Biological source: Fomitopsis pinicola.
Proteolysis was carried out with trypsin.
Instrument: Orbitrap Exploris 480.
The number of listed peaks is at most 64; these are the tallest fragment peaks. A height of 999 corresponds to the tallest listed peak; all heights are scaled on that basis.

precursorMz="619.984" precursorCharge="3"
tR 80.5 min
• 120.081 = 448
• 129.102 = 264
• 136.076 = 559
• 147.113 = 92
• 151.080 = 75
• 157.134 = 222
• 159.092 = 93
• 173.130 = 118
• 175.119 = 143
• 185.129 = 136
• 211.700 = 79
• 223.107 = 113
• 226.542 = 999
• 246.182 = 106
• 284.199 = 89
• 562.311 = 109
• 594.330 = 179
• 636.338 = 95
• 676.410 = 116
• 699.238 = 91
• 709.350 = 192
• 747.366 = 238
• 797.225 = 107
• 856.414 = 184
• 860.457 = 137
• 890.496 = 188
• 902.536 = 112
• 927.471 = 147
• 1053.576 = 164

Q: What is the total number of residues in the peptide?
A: Residue count: 16.

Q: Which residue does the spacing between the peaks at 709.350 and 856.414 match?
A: The match is phenylalanine (F): gap 147.064, residue mass 147.068.

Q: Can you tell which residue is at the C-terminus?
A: K = lysine.

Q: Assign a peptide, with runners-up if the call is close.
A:
1. KFLDDQLAAFDFSNVK - 99%

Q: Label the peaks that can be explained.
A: y1 = 147.113, y2 = 246.182, y5 = 594.330, y6 = 709.350, y7 = 856.414, y8 = 927.471, b6 = 747.366, b7 = 860.457, y1-H2O = 129.102, F immonium = 120.081

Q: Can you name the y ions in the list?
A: y1, y2, y5, y6, y7 and y8.